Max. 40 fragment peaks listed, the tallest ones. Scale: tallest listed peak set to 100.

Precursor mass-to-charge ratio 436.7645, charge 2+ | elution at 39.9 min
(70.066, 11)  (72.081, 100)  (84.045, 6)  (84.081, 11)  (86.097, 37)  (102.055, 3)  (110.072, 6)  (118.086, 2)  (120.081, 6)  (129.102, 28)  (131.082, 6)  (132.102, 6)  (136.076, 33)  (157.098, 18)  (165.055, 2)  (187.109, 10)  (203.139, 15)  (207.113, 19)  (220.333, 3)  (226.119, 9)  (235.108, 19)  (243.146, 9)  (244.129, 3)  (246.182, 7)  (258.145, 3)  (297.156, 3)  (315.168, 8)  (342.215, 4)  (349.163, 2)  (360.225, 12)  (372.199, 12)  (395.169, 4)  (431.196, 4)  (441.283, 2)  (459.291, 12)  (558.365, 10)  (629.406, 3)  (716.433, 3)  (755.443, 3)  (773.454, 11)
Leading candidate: VGSAVVNKV
Confidence in the match: 99%
Theoretical neutral mass: 871.5127 Da; Precursor mass error: +2.0 ppm; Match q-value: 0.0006; From protein: Transmembrane protein 263 (TMEM263, Q8WUH6); Protein's organism: Homo sapiens; Order not fixed by the main ion series: none
Fragment annotation:
m/z 118.086: y1
m/z 246.182: y2
m/z 360.225: y3
m/z 459.291: y4
m/z 558.365: y5
m/z 629.406: y6
m/z 716.433: y7
m/z 773.454: y8
m/z 157.098: b2
m/z 244.129: b3
m/z 315.168: b4
m/z 755.443: b8
m/z 342.215: y3-18
m/z 441.283: y4-18
m/z 226.119: b3-18
m/z 297.156: b4-18
m/z 129.102: a2
m/z 243.146: internal NK
m/z 258.145: internal SAV
m/z 72.081: V immonium
m/z 84.081: K-17 immonium

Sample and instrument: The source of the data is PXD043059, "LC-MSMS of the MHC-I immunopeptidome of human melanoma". Sample organism: Homo sapiens. Enzyme: none (no digestion step). Acquired on orbitrap.